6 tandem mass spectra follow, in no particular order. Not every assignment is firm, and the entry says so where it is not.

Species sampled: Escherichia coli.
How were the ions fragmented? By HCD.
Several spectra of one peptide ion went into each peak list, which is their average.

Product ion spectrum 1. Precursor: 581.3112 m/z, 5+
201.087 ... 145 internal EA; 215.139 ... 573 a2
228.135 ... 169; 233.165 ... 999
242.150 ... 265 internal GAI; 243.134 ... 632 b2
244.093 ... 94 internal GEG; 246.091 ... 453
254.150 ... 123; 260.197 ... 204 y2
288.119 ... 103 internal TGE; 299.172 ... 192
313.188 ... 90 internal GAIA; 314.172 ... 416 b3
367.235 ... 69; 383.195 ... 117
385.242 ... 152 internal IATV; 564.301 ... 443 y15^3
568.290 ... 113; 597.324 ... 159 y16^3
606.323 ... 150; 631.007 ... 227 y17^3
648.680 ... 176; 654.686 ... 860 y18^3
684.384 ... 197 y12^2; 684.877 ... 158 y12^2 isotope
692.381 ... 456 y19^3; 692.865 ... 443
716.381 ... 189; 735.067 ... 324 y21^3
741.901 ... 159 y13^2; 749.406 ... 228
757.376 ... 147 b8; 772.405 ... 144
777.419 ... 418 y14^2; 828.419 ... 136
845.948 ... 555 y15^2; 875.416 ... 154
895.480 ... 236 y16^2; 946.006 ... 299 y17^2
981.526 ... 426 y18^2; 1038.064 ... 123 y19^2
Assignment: IEAVTGEGAIATVHADSDRLSEVAHLLK
Confidence: 90%
Alternatives: nothing close

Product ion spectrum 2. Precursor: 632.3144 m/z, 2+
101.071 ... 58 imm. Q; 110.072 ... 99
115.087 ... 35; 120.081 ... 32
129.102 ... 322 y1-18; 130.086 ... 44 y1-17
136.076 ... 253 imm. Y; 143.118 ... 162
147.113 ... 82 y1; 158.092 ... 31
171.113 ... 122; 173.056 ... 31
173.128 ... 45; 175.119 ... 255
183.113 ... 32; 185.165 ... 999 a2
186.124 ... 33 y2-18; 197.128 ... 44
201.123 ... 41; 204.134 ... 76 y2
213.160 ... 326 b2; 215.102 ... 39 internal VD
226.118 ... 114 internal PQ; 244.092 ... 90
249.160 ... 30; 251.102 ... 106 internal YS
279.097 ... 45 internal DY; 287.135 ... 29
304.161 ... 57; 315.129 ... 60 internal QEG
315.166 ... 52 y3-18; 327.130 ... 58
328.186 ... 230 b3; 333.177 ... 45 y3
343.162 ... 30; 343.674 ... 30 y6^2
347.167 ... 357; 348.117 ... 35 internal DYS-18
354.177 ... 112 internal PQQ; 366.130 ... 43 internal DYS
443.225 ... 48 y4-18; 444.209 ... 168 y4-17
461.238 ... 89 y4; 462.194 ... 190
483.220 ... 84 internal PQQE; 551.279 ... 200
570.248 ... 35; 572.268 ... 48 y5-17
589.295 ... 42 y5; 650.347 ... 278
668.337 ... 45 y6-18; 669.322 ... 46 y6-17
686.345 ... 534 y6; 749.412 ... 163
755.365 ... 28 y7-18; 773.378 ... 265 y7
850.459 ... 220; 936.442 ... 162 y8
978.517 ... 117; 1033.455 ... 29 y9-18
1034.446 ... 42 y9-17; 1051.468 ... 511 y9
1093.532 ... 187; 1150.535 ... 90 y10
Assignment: IVDYSPQQEGK
Confidence: 99%
Alternatives: nothing close

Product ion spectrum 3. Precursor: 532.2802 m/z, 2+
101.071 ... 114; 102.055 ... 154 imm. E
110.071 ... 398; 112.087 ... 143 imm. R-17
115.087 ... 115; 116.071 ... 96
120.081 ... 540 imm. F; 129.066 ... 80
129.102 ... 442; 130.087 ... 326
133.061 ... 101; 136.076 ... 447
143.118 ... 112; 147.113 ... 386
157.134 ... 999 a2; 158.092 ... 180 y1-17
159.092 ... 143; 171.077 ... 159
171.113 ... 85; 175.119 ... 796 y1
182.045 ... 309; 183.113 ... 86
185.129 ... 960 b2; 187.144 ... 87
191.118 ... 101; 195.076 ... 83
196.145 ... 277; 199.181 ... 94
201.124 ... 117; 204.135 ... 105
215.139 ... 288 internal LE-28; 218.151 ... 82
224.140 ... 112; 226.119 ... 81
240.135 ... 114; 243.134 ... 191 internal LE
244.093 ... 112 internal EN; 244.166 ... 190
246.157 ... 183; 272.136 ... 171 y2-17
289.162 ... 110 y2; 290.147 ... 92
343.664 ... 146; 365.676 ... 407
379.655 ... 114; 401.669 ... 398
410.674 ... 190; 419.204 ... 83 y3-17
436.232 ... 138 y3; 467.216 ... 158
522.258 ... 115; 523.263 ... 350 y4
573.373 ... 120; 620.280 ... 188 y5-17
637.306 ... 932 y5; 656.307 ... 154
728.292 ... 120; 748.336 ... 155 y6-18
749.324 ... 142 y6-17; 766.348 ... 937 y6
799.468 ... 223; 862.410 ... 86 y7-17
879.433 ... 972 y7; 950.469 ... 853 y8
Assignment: IALENSFNR
Confidence: 99%
Alternatives: nothing close

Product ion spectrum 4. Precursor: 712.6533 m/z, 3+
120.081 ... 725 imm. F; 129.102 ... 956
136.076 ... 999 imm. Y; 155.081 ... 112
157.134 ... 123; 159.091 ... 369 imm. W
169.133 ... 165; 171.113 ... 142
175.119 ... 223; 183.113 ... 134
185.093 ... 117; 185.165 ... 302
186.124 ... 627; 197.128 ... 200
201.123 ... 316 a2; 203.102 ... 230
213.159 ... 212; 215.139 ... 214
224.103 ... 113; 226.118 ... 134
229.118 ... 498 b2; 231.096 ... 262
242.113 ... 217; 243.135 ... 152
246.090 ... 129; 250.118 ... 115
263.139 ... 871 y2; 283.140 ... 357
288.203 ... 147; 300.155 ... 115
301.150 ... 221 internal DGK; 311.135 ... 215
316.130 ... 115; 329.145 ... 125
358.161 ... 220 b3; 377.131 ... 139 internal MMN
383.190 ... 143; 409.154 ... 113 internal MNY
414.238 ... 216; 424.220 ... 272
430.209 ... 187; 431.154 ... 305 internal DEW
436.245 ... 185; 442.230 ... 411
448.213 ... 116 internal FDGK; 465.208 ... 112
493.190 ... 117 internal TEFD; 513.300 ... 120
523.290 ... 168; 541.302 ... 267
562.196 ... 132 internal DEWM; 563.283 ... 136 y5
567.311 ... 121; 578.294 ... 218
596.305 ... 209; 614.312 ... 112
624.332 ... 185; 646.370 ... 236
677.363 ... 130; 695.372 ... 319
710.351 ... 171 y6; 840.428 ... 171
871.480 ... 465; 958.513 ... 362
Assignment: IDEWMMNYLTEFDGKPF
Confidence: 90%
Alternatives: nothing close

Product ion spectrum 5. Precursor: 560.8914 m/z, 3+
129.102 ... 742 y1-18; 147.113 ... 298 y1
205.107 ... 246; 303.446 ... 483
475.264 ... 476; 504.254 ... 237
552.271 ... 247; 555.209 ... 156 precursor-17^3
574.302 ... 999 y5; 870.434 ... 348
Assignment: KDGC(cam)M(ox)HC(cam)SDPGC(cam)LK
Confidence: 60%
Alternatives: nothing close

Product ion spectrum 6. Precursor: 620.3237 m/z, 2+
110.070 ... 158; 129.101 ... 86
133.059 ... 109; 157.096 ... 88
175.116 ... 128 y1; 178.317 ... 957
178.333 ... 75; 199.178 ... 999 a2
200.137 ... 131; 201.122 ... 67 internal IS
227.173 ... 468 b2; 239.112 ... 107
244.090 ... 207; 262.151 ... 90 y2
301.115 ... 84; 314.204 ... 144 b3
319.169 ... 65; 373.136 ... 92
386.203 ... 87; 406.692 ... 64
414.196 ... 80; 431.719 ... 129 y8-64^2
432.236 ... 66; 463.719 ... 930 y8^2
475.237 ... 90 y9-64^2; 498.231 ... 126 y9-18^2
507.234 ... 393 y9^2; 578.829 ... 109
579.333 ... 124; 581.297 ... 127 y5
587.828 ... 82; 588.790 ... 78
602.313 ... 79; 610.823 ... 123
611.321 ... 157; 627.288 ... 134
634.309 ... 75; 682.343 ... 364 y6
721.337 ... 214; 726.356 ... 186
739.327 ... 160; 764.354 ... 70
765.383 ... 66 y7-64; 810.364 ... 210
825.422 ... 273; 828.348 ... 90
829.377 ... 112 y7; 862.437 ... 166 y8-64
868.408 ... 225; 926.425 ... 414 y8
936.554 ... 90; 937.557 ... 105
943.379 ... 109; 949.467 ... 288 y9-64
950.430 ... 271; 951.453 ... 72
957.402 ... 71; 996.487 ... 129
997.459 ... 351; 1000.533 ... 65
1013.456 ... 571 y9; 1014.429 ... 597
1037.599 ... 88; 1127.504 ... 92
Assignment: IISPM(ox)TGYVSR
Confidence: 99%
Alternatives: nothing close